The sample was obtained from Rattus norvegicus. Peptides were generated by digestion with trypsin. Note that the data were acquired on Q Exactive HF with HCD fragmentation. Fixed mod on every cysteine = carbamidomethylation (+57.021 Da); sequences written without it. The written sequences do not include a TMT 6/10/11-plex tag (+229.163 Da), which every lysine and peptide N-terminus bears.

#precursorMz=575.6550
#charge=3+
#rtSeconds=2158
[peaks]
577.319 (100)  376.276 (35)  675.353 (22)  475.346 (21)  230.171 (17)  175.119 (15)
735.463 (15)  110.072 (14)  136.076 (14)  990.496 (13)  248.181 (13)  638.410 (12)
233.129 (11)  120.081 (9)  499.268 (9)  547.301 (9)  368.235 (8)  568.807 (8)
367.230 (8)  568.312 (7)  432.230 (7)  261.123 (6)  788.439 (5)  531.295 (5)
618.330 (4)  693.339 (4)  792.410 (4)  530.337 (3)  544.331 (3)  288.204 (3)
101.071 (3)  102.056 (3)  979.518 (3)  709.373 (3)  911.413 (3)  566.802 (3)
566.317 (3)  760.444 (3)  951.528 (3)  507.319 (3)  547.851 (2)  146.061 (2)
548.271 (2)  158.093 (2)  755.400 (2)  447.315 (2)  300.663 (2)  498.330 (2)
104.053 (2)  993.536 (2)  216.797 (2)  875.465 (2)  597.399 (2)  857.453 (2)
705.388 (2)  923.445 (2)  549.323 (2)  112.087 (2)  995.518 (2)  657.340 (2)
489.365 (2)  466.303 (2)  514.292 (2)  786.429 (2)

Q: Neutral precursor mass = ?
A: By the relation M = (m/z − 1.00728) × 3, M is 1723.943 Da.

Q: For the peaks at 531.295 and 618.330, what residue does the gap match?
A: Subtraction gives 87.035, which matches the residue mass of serine (S) (87.032).

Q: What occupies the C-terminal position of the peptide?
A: K, lysine.

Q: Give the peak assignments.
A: y1 = 376.276; y2 = 475.346; y3 = 638.410; y4 = 735.463; y4^2+ = 368.235; b2 = 432.230; b3 = 531.295; b4 = 618.330; b5 = 675.353; b6 = 788.439; b7 = 875.465; b8 = 990.496; b5-H2O = 657.340; b7-H2O = 857.453; a6 = 760.444; imm Y = 136.076; whole tag = 230.171

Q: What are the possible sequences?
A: SDVSGLSDPYVK
Confidence: almost certain, 99%
Lower-ranked matches: -

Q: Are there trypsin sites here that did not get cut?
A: The peptide contains none.